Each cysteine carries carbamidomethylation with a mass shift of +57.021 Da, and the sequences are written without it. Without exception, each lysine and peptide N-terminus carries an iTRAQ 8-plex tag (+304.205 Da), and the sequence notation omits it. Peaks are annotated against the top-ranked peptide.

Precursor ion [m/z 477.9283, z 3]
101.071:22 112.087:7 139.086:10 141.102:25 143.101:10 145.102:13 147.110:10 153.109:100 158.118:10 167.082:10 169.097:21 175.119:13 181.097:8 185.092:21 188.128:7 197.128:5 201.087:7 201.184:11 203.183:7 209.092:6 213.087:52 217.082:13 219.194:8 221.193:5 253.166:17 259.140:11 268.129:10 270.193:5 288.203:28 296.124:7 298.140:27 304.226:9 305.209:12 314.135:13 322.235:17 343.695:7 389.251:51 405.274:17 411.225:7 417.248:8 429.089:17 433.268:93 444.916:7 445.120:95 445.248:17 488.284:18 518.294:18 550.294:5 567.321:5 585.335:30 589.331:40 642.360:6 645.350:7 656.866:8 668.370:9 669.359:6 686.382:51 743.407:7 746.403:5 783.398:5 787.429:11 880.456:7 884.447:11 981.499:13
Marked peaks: 389.25: y3+ +LRT; 518.29: y4+ +E; 589.33: y5+ +A; 686.38: y6+ +P; 343.70: y6++; 787.43: y7+ +T; 433.27: b1+ +Q; 645.35: b3+ +PD; 746.40: b4+ +T; 656.87: b9++; 259.14: y2-NH3+; 668.37: y6-H2O+; 669.36: y6-NH3+; 884.45: y8-H2O+; 981.50: y9-H2O+; 405.27: a1+; 296.12: int(PDT-H2O); 298.14: int(PAE); 314.14: int(PDT); 411.23: int(PAEL); 567.32: int(PAELR); 101.07: imm(Q); 112.09: imm(R-NH3); 305.21: intact tag
Candidate sequences:
* QPDTPAELRT, 0.99
Modified residues: only the fixed ones; Elemental formula: C54[13C]7H102N17[15N]O21; Error: -2.9 ppm; Source protein: Maleylacetoacetate isomerase (Gstz1, P57113); Location: 207-216; Order taken from the database: P2-D3, L8-R9

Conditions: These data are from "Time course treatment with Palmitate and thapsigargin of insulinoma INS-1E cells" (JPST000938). The sample analysed here came from Rattus rattus. The sample was digested using trypsin. For these measurements the instrument was LTQ Orbitrap Velos and fragmentation was done by HCD.